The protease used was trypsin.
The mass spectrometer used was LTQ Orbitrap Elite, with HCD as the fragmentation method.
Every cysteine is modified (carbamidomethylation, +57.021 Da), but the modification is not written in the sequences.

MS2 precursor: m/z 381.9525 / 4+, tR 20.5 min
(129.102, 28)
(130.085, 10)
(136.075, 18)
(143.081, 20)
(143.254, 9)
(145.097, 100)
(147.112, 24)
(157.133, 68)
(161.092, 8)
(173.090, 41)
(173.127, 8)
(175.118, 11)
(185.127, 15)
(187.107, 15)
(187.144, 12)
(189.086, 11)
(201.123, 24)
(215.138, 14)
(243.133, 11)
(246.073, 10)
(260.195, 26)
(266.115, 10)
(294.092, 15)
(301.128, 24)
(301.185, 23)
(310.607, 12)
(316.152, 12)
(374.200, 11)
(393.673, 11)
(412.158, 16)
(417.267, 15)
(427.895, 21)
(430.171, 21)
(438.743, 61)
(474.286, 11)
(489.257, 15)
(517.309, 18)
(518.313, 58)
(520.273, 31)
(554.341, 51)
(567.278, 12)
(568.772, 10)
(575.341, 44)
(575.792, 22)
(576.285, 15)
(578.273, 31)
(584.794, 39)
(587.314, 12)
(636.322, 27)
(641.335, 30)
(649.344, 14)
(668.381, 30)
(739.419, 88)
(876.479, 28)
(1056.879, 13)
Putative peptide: TAALEYHANPRPGK [0.99]
Mods: none | Theoretical neutral mass: 1523.7845 Da | Explained intensity: 65% | Backbone bonds with an ion: 10 of 13 | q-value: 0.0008 | Neutral mass: 1523.781 Da
Fragment ions: 147.112 y(1); 301.185 y(3); 554.341 y(5); 668.381 y(6); 739.419 y(7); 876.479 y(8); 438.743 y(8)^2+; 520.273 y(9)^2+; 584.794 y(10)^2+; 641.335 y(11)^2+; 427.895 y(11)^3+; 173.090 b(2); 129.102 y(1)-H2O; 130.085 y(1)-NH3; 187.107 y(2)-NH3; 575.792 y(10)-H2O^2+; 576.285 y(10)-NH3^2+; 145.097 a(2); 143.081 int AA; 157.133 int AL-CO; 185.127 int AL; 215.138 int LE-CO; 243.133 int LE; 301.128 int YH; 412.158 int EYH-H2O; 430.171 int EYH; 136.075 imm(Y)